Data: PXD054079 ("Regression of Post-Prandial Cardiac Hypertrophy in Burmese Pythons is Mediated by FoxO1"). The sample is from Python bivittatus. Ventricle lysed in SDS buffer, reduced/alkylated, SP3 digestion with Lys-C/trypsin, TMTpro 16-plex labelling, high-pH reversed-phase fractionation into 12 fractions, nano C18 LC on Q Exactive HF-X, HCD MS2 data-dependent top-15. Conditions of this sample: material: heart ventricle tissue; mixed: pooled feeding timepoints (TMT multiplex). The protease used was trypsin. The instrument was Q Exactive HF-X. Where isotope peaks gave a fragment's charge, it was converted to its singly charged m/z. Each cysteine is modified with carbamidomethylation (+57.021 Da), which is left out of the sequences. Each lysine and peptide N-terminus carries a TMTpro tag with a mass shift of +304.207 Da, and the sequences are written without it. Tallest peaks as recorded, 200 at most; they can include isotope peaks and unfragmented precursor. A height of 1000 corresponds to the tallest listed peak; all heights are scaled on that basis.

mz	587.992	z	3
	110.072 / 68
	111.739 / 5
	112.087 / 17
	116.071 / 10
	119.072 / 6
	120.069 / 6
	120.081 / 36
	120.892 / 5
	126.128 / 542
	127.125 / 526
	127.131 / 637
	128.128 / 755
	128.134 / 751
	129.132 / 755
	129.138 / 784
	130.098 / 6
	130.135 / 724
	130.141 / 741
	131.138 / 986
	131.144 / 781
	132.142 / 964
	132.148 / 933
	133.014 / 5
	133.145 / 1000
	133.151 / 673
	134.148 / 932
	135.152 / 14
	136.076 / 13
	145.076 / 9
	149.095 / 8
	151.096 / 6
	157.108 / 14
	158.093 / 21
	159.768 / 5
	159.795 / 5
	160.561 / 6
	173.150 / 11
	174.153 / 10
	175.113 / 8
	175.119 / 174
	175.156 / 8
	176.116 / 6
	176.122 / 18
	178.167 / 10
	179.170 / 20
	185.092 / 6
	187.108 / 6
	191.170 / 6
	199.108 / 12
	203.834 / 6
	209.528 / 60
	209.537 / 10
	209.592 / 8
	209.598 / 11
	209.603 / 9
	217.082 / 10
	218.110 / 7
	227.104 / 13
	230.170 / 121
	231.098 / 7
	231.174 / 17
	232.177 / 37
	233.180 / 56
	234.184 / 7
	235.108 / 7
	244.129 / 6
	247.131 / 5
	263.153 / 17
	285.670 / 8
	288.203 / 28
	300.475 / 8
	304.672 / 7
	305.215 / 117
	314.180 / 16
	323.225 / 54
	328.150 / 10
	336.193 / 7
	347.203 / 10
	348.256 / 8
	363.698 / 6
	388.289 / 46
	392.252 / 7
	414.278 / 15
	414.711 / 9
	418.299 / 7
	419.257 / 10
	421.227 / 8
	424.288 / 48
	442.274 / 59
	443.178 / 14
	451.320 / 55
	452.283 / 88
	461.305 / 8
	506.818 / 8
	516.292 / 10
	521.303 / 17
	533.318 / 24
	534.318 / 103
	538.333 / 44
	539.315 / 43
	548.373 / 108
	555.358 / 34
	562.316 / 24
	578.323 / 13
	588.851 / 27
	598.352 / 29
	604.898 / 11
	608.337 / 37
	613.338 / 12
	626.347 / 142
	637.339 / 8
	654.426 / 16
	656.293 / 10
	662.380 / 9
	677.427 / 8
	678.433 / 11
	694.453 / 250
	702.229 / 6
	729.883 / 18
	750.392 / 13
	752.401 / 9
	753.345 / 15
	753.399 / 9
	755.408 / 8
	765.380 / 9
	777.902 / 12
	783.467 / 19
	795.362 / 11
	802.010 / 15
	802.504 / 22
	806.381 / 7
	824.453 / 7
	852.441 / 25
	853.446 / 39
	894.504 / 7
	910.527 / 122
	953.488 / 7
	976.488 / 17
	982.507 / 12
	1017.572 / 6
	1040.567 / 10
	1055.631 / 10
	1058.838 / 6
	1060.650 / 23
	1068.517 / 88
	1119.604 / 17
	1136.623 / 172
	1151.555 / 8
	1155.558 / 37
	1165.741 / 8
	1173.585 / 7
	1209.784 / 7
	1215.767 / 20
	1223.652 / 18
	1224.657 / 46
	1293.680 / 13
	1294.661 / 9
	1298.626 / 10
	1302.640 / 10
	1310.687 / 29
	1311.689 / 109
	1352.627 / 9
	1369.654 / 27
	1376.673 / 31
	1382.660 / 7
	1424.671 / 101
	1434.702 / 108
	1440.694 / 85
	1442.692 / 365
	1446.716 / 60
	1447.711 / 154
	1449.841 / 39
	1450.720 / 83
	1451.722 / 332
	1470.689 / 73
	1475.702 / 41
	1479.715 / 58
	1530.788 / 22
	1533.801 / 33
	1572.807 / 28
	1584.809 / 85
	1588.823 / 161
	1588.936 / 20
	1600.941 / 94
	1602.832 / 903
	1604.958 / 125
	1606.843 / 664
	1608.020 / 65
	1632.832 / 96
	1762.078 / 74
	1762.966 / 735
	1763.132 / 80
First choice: FSSPETDSKR
Estimated confidence: almost certain
Other possibilities: none
PTMs: only the fixed ones
Chemical formula: C64[13C]14H126N16[15N]4O25
Explained intensity: 67%
Cleavages seen: 8 of 9
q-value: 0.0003
Protein match: Carnitine O-palmitoyltransferase 1, muscle isoform (CPT1B, A0A9F2REA5)
Residues: 740-749
Organism: Python bivittatus
Neutral mass: 1760.954 Da
Stretches of unproven order: P4-E5
Assignments: 112.087 -> imm. R-NH3 | 120.081 -> imm. F | 126.128 -> reporter | 127.125 -> reporter | 127.131 -> reporter | 128.128 -> reporter | 128.134 -> reporter | 129.132 -> reporter | 129.138 -> reporter | 130.135 -> reporter | 130.141 -> reporter | 131.138 -> reporter | 131.144 -> reporter | 132.142 -> reporter | 132.148 -> reporter | 133.145 -> reporter | 133.151 -> reporter | 134.148 -> reporter | 135.152 -> reporter | 157.108 -> y1-H2O | 158.093 -> y1-NH3 | 175.119 -> y1 | 176.122 -> y1 M+1 | 305.215 -> intact tag | 424.288 -> a1 | 452.283 -> b1 | 521.303 -> b2-H2O | 539.315 -> b2 | 598.352 -> a3 | 608.337 -> b3-H2O | 626.347 -> b3 | 677.427 -> y3-NH3 | 694.453 -> y3 | 852.441 -> b5 | 910.527 -> y5 | 953.488 -> b6 | 1068.517 -> b7 | 1119.604 -> y7-NH3 | 1136.623 -> y7 | 1155.558 -> b8 | 1223.652 -> y8 | 1310.687 -> y9